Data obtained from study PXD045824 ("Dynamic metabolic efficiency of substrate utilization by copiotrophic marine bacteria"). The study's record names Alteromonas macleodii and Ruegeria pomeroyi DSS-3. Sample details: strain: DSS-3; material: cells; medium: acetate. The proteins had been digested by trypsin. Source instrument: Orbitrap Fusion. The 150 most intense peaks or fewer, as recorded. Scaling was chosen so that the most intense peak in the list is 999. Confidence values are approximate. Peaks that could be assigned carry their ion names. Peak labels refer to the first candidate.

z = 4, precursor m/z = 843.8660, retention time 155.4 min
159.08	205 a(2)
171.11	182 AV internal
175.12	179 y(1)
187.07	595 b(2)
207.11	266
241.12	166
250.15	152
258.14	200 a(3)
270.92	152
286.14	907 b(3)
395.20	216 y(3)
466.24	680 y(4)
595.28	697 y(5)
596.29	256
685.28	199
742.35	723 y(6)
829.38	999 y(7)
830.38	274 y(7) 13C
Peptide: DAVAGSNMNEGGSYGIHYSYDLGGGASFEAGYR
Confidence: fairly confident
Modifications: none; Share of listed intensity explained: 83%; Bonds covered: 8 of 32; Species: Ruegeria pomeroyi; Neutral mass: 3371.435 Da; Order not fixed by the main ion series: D1-A2, A4-A26, G31-Y32